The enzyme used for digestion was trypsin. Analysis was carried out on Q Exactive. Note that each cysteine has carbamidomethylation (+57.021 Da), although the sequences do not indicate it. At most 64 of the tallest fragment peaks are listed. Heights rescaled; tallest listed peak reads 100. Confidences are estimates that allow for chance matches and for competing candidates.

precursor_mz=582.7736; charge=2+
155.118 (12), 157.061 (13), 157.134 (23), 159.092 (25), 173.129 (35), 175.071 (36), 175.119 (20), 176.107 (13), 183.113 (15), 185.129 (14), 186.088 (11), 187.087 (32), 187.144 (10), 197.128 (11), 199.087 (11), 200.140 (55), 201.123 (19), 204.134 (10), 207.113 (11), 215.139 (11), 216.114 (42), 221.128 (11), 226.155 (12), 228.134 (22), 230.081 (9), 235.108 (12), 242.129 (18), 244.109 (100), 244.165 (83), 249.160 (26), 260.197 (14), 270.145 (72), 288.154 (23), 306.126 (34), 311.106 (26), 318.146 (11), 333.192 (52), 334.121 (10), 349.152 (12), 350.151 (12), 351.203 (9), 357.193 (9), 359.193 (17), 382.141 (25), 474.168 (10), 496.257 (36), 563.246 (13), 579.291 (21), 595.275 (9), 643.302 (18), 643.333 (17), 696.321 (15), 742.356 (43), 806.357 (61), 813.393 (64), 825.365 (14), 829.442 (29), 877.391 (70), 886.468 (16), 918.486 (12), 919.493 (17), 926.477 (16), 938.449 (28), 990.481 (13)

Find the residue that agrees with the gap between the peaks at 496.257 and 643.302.
Gap: 147.045 | Match: methionine (M) with oxidation | Residue mass: 147.035

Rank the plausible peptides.
SSLAYM[Oxidation]YWK (very high, 99%)

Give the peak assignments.
m/z 270.145: b3-H2O
m/z 877.391: y6
m/z 813.393: y6-CH4SO
m/z 806.357: y5
m/z 333.192: y2
m/z 742.356: y5-CH4SO
m/z 496.257: y3
m/z 175.071: b2
m/z 159.092: immonium W
m/z 382.141: int AYM[Oxidation]
m/z 288.154: b3
m/z 579.291: y4-CH4SO
m/z 643.302: y4
m/z 359.193: b4
m/z 926.477: y7-CH4SO
m/z 990.481: y7
m/z 157.061: b2-H2O
m/z 474.168: int YM[Oxidation]Y

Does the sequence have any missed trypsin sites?
No, none.

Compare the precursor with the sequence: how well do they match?
The deviation from the calculated m/z of 582.7733 is +0.4 ppm.

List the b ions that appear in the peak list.
b2, b3 and b4.